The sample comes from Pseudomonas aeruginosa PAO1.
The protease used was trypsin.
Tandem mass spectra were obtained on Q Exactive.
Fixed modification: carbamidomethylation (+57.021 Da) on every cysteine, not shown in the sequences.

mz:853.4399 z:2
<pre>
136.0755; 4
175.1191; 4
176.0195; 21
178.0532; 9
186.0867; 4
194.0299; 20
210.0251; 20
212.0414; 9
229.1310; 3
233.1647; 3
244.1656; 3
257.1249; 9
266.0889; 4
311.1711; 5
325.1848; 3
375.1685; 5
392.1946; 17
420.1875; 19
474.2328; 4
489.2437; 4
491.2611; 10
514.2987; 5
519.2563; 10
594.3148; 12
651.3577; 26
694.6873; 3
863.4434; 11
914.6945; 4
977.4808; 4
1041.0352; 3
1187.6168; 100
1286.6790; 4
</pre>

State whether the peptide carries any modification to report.
The answer is no.

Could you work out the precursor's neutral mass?
1704.865 Da, the result of (m/z minus 1.00728) times 2.

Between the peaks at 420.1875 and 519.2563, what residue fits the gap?
The separation is 99.0688, consistent with valine (V) at residue mass 99.0684.

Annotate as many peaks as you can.
175.1191 (y1 +R) | 514.2987 (y4 +PLE) | 651.3577 (y5 +H) | 863.4434 (y7 +PD) | 977.4808 (y8 +N) | 489.2437 (y8^2) | 1187.6168 (y10 +PI) | 594.3148 (y10^2) | 1286.6790 (y11 +V) | 186.0867 (b3 +AGG) | 257.1249 (b4 +A) | 420.1875 (b5 +Y) | 519.2563 (b6 +V) | 229.1310 (a4) | 392.1946 (a5) | 491.2611 (a6) | 325.1848 (internal PIN) | 136.0755 (immonium Y)

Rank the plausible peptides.
1. AGGAYVPINPDHPLER | 99%

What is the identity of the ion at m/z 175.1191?
At m/z 175.1191 the ion is y1, which denotes the last residue (R), charge 1+.